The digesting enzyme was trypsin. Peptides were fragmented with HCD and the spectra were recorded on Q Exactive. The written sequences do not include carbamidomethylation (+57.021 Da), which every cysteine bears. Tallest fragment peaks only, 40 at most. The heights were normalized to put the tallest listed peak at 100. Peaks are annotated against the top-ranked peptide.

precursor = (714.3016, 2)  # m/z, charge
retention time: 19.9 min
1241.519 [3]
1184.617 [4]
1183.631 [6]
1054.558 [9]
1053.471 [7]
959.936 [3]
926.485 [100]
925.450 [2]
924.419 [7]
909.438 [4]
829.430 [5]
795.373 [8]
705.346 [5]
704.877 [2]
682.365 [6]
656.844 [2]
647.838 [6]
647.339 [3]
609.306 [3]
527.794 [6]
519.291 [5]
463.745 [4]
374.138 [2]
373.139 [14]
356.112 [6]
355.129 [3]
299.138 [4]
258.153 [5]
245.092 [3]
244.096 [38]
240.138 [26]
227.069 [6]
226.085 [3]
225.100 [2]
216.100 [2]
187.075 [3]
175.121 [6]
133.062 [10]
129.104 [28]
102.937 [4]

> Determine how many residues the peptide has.
Residues: 13.

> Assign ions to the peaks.
y1 at 175.121, y5 at 609.306, y7 at 795.373, y8 at 924.419, y11 at 1241.519, b2 at 187.075, b3 at 244.096, b3-H2O at 226.085, a3 at 216.100

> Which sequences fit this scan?
GEGMEEGEFSEAR (prob. 98%)

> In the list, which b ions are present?
b2 and b3.

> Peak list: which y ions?
y1, y5, y7, y8 and y11.

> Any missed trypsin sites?
Zero missed sites.

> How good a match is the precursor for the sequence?
The error is +15.1 ppm relative to the theoretical m/z of 714.2908.